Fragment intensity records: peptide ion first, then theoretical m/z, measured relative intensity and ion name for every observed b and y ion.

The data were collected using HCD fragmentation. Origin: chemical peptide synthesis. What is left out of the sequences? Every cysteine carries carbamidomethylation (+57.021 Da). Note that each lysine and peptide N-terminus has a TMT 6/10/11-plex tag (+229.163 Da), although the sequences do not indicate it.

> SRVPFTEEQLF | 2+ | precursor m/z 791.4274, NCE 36
166.086 12 y1
279.170 7 y2
407.229 1 y3
408.750 3 b5(2+)
459.274 7 b6(2+)
473.303 11 b2
523.795 30 b7(2+)
572.372 5 b3
588.317 72 b8(2+)
652.346 100 b9(2+)
708.888 15 b10(2+)
816.493 4 b5
917.541 4 b6
1046.583 17 b7
1175.626 40 b8
1303.684 24 b9

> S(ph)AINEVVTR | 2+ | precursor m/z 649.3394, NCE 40
175.119 100 y1
276.167 20 y2
375.235 13 y3
397.169 22 b1
468.206 4 b2
474.303 44 y4
581.290 15 b3
603.346 11 y5
695.333 15 b4
717.389 25 y6
824.375 21 b5
830.473 15 y7
901.510 24 y8
923.444 7 b6
1022.512 3 b7

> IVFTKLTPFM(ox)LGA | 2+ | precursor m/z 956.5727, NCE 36
147.076 2 y2
260.160 3 y3
343.254 64 b1
407.196 5 y4
442.323 35 b2
580.894 37 b6(2+)
589.391 17 b3
631.418 100 b7(2+)
651.317 9 y6
679.944 2 b8(2+)
690.439 9 b4
752.365 3 y7
753.478 54 b9(2+)
826.996 14 b10(2+)
883.538 3 b11(2+)
912.049 3 b12(2+)
1047.697 12 b5
1160.781 14 b6
1261.828 13 b7
1569.891 1 y12

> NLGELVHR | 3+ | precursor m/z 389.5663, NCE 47
156.593 5 y2(2+)
175.119 51 y1
312.178 22 y2
344.213 100 b1
411.246 16 y3
412.243 4 y7(2+)
457.297 25 b2
514.319 29 b3
524.330 4 y4
643.361 9 b4